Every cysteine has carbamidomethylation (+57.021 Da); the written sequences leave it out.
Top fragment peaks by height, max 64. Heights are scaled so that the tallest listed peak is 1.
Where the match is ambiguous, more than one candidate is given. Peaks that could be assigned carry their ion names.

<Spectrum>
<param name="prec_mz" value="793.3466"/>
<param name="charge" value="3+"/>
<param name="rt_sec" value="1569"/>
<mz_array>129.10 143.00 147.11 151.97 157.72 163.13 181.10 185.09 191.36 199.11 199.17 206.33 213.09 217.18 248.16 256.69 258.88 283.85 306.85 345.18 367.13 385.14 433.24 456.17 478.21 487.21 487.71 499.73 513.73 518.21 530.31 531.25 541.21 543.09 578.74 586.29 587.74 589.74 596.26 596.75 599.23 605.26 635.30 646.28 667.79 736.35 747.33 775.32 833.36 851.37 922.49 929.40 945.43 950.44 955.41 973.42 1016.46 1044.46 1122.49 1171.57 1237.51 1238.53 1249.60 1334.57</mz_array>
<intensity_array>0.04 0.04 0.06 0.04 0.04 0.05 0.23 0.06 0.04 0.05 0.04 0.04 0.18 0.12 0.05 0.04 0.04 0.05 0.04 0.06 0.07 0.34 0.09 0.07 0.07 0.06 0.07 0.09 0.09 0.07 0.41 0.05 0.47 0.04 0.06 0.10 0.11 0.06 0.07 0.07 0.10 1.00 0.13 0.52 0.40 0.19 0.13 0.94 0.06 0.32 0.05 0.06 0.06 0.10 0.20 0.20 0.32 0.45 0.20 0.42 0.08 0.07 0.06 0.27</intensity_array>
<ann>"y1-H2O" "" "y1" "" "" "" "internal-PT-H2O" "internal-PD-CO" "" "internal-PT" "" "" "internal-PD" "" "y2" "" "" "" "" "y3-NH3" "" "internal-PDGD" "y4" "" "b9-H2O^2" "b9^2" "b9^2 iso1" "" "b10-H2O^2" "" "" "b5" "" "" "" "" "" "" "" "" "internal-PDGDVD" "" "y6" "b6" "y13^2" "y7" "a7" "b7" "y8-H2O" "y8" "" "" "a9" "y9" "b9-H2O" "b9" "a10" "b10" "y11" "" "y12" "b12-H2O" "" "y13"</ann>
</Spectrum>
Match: REGSTDEPTAPDGDVDTSDANTK
Estimated probability: 99%
Modifications: none
Error: +1.1 ppm
Share of listed intensity explained: 62%
Measured neutral mass: 2377.018 Da
Order not fixed by the main ion series: R1-T5, P8-T9, G13-D14, S18-D19, A20-N21

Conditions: Peptides were generated by digestion with trypsin. Acquisition was done on Orbitrap Fusion.